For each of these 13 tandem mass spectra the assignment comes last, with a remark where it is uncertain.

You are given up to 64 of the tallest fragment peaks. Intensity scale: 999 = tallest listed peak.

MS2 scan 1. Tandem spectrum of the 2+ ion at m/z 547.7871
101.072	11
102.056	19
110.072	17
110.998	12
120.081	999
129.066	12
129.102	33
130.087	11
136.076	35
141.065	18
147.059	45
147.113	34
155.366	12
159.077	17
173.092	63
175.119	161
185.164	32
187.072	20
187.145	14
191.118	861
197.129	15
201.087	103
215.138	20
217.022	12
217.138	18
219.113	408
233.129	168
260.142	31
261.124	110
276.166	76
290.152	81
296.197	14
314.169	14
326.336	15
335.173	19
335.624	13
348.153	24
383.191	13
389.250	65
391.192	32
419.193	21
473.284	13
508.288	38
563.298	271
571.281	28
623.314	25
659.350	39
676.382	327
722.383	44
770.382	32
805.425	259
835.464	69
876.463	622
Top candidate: AFAELC[+71.0371]ITR
Assignment confidence: high, 90%
Peak annotations:
  120.081 imm(F)
  191.118 a2
  876.463 y7
  219.113 b2
  676.382 y5
  563.298 y4
  805.425 y6
  175.119 y1
  201.087 internal-AE
  290.152 b3
  276.166 y2
  389.250 y3
  173.092 internal-AE-CO
  659.350 y5-NH3
  348.153 internal-FAE
  419.193 b4
  215.138 internal-IT
  102.056 imm(E)
  197.129 internal-IT-H2O
  187.145 internal-IT-CO
  314.169 internal-AEL

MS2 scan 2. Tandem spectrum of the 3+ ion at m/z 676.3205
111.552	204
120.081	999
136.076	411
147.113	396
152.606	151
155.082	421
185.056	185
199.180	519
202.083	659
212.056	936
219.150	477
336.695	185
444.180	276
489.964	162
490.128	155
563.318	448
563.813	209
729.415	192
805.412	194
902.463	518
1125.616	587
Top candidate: SNYDLNLM[+15.9949]ASPGDEMLIK
Assignment confidence: low, 60%
Alternatives: none of these, low, 40%
Peak annotations:
  202.083 b2
  902.463 y8
  136.076 imm(Y)
  147.113 y1
  805.412 y7
  185.056 b2-NH3

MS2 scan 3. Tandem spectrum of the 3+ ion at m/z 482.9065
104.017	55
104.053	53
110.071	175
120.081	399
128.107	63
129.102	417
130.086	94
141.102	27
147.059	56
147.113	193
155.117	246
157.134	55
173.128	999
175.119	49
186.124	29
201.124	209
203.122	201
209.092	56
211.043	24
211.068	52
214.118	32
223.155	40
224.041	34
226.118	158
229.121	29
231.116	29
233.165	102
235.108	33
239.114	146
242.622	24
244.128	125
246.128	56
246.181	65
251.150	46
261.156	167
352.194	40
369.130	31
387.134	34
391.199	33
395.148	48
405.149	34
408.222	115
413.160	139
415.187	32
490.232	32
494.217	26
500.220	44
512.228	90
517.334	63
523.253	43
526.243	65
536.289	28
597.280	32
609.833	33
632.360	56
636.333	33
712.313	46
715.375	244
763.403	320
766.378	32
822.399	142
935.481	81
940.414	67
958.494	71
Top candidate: VC[+71.0371]THIADLDFNK
Assignment confidence: high, 90%
Peak annotations:
  129.102 y1-H2O
  120.081 imm(F)
  147.113 y1
  110.071 imm(H)
  261.156 y2
  822.399 y7
  413.160 internal-C[+71.0371]TH
  244.128 y2-NH3
  408.222 y3
  130.086 y1-NH3
  512.228 b4
  935.481 y8
  526.243 internal-C[+71.0371]THI
  246.128 a2
  395.148 internal-C[+71.0371]TH-H2O
  523.253 y4
  391.199 y3-NH3
  636.333 y5
  490.232 internal-LDFN
  494.217 b4-H2O

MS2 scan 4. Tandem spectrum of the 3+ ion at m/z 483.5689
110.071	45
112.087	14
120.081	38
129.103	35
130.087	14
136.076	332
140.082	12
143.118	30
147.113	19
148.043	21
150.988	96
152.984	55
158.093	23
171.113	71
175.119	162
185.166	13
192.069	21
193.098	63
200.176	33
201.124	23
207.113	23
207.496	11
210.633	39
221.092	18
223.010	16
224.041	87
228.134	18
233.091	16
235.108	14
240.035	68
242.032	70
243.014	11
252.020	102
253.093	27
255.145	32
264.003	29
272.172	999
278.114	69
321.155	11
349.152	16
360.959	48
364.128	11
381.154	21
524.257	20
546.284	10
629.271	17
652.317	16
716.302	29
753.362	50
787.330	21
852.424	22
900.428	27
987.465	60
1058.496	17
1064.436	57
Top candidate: IGGYASFTQHDPR
Assignment confidence: very high, 99%
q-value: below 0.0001
Peak annotations:
  272.172 y2
  136.076 imm(Y)
  175.119 y1
  171.113 b2
  278.114 internal-GGY
  193.098 internal-GY-CO
  987.465 y8
  753.362 y6
  110.071 imm(H)
  120.081 imm(F)
  255.145 y2-NH3
  143.118 a2
  253.093 internal-HD
  900.428 y7
  158.093 y1-NH3
  207.113 internal-YA-CO
  381.154 internal-QHD
  524.257 y4
  228.134 b3
  221.092 internal-GY
  1058.496 y9
  349.152 internal-GGYA
  652.317 y5
  235.108 internal-YA
  112.087 imm(R-NH3)

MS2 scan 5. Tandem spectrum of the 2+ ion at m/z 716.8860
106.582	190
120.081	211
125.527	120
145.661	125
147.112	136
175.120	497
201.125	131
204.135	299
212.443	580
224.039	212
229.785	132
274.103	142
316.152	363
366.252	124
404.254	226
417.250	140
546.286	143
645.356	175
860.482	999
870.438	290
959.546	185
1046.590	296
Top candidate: LSDASVSKVEIER
Assignment confidence: very high, 99%
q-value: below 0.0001
Peak annotations:
  860.482 y7
  175.120 y1
  316.152 b3
  1046.590 y9
  959.546 y8
  645.356 y5
  546.286 y4
  274.103 internal-SDA
  417.250 y3
  201.125 b2

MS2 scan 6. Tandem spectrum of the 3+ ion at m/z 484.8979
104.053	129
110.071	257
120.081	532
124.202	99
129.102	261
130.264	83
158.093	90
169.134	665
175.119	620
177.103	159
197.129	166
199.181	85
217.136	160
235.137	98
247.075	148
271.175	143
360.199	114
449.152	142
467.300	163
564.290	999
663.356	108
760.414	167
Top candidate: IMDMMAPVGFGQR
Assignment confidence: high, 90%
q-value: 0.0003
Peak annotations:
  564.290 y5
  169.134 internal-PV-CO
  175.119 y1
  120.081 imm(F)
  760.414 y7
  197.129 internal-PV
  217.136 a2
  247.075 internal-MD
  449.152 internal-DMMA
  104.053 imm(M)
  360.199 y3
  663.356 y6
  158.093 y1-NH3

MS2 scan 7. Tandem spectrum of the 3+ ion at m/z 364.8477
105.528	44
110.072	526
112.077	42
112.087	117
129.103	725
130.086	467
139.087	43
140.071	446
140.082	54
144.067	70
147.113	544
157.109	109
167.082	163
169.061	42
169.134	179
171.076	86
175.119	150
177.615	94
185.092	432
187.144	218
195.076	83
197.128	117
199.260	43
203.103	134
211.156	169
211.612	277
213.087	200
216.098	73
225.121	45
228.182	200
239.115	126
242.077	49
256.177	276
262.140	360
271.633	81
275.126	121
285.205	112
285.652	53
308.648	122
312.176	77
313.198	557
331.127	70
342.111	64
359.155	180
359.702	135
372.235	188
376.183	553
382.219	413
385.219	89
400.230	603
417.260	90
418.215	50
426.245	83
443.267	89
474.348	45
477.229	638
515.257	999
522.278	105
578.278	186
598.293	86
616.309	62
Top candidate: RVGSDTTNDK
Assignment confidence: very high, 99%
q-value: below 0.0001
Peak annotations:
  515.257 b5
  129.103 y1-H2O
  477.229 y4
  400.230 b4
  313.198 b3
  376.183 y3
  147.113 y1
  130.086 y1-NH3
  185.092 internal-TT-H2O
  382.219 b4-H2O
  262.140 y2
  256.177 b2
  228.182 a2
  372.235 a4
  578.278 y5
  359.155 y3-NH3
  203.103 internal-TT
  112.087 imm(R-NH3)
  285.205 a3
  598.293 b6-H2O
  216.098 internal-TN
  331.127 internal-TND
  616.309 b6

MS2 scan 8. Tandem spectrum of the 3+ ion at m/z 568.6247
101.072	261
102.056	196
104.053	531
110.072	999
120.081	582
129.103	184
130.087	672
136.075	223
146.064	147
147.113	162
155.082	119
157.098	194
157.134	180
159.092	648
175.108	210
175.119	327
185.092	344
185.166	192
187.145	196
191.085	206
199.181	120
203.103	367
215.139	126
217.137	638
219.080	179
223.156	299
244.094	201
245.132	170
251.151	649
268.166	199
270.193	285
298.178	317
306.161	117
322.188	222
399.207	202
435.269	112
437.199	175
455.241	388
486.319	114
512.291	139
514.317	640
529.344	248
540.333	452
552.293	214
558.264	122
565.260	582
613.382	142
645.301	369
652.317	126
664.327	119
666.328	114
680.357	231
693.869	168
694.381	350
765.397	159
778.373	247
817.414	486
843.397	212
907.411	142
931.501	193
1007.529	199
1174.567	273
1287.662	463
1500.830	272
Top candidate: MLATIPGLENVQMMR
Assignment confidence: very high, 99%
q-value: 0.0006
Peak annotations:
  217.137 a2
  565.260 y4
  104.053 imm(M)
  1287.662 y11
  175.119 y1
  1174.567 y10
  101.072 imm(Q)
  778.373 y6
  399.207 b4-H2O
  268.166 internal-IPG
  102.056 imm(E)
  437.199 y3
  245.132 b2
  907.411 y7
  512.291 b5-H2O
  664.327 y5
  306.161 y2

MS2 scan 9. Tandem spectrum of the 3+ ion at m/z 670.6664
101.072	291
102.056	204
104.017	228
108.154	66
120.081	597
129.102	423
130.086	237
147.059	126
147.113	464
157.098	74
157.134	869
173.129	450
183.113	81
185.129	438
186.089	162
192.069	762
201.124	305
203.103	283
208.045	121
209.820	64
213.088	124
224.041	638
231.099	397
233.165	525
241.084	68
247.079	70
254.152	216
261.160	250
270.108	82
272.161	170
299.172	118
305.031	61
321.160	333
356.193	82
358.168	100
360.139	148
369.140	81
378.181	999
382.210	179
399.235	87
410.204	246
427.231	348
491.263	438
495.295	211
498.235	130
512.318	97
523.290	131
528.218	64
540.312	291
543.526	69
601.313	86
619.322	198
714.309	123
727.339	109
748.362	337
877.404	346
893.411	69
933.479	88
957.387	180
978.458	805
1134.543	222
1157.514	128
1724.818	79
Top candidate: IFQGTESLGVTEEQIGC[+71.0371]K
Assignment confidence: high, 90%
Peak annotations:
  378.181 y3
  978.458 y8
  120.081 imm(F)
  233.165 a2
  147.113 y1
  491.263 y4
  129.102 y1-H2O
  877.404 y7
  748.362 y6
  321.160 y2
  101.072 imm(Q)
  261.160 b2
  130.086 y1-NH3
  1134.543 y10
  102.056 imm(E)
  619.322 y5
  360.139 internal-TEE
  299.172 internal-QIG
  933.479 b9

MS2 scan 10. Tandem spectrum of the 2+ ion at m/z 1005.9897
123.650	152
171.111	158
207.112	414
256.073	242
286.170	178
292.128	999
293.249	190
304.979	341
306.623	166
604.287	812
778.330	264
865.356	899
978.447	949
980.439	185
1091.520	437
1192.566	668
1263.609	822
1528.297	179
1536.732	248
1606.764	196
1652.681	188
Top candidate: SFGLASNAATLISC[+71.0371]PTC[+71.0371]GR
Assignment confidence: high, 90%
Peak annotations:
  292.128 b3
  978.447 y8
  865.356 y7
  1263.609 y11
  604.287 y5
  1192.566 y10
  1091.520 y9
  207.112 a2
  778.330 y6
  1606.764 y15
  171.111 internal-GL

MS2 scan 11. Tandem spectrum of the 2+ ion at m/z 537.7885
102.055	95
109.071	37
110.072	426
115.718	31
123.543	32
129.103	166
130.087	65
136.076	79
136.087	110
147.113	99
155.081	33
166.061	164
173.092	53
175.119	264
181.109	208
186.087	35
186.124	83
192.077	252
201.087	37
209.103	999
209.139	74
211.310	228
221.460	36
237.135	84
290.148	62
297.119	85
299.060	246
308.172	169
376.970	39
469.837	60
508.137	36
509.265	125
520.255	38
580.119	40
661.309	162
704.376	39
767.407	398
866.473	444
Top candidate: AHVGTGTIYR
Assignment confidence: high, 90%
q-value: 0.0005
Peak annotations:
  209.103 b2
  866.473 y8
  110.072 imm(H)
  767.407 y7
  175.119 y1
  181.109 a2
  308.172 b3
  237.135 internal-HV
  136.076 imm(Y)
  209.139 internal-HV-CO

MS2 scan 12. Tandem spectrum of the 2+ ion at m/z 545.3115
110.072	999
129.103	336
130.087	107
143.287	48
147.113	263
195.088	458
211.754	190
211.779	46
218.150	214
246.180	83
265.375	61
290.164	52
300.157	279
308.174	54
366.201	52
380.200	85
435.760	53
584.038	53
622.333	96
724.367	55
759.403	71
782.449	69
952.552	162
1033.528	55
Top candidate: HGILNSHLAK
Assignment confidence: very high, 99%
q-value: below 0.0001
Peak annotations:
  110.072 imm(H)
  195.088 b2
  129.103 y1-H2O
  147.113 y1
  218.150 y2
  952.552 y9
  130.087 y1-NH3
  622.333 b6
  380.200 b7(2+)
  782.449 y7
  308.174 b3
  290.164 b3-H2O

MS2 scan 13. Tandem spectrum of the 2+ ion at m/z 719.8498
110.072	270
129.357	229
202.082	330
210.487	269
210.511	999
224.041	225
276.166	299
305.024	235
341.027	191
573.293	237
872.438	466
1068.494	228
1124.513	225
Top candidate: NSIDHGIEAPETR
Assignment confidence: high, 90%
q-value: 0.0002
Peak annotations:
  872.438 y8
  202.082 b2
  276.166 y2
  110.072 imm(H)
  573.293 y5
  1124.513 y10

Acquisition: Sampled organism(s): Bacillus subtilis subsp. subtilis str. 168. Protease used: trypsin. Spectrometer: Q Exactive.